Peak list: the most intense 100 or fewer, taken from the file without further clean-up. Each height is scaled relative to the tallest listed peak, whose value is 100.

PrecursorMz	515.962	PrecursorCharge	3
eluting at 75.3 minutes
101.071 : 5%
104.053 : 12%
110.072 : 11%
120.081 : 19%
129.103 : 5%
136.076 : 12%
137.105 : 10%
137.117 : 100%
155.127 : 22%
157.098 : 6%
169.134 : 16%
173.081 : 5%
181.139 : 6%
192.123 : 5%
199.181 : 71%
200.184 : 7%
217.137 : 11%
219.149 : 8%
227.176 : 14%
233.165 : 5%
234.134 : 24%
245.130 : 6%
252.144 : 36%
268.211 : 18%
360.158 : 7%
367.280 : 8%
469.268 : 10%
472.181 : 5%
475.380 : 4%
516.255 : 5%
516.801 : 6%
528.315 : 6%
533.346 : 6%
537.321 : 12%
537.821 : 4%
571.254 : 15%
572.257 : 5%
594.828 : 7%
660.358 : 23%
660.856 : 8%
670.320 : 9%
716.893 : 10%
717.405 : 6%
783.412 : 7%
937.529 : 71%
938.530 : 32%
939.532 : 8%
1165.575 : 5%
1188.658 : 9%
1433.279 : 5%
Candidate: ILMDK[Label:13C(6)15N(2)]PEMNVVLK[Label:13C(6)15N(2)]
Assignment confidence: 99%
Modified residues: a heavy SILAC label on K5 and a heavy SILAC label on K13
Molecular formula: C56[13C]12H120N12[15N]4O19S2
Theoretical neutral mass: 1544.8641 Da
Share of listed intensity explained: 74%
Bond coverage: 8 of 12
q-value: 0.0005
Stretches of unproven order: P6-V10
Marked peaks: imm(M) = 104.05, y1-H2O = 137.12, y1 = 155.13, a2 = 199.18, a2 13C = 200.18, internal LM-CO = 217.14, b2 = 227.18, internal LM = 245.13, internal DK[Label:13C(6)15N(2)] = 252.14, y2 = 268.21, internal LMD = 360.16, y3 = 367.28, y8++ = 469.27, y9-H2O++ = 528.32, y9++ = 537.32, y9++ 13C = 537.82, internal PEMNV = 571.25, internal PEMNV 13C = 572.26, y11++ = 660.36, y11++ 13C = 660.86, internal PEMNVV = 670.32, y12++ = 716.89, y8 = 937.53, y8 13C = 938.53, y8 13C2 = 939.53, y10 = 1188.66

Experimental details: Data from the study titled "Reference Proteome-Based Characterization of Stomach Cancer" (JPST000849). Sample species: Homo sapiens. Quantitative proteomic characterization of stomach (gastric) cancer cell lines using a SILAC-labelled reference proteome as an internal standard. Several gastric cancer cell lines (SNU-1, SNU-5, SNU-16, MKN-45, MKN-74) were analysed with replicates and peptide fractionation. Proteins were cut into peptides with trypsin. Mass spectrometer: Q Exactive. Fragmentation method: HCD.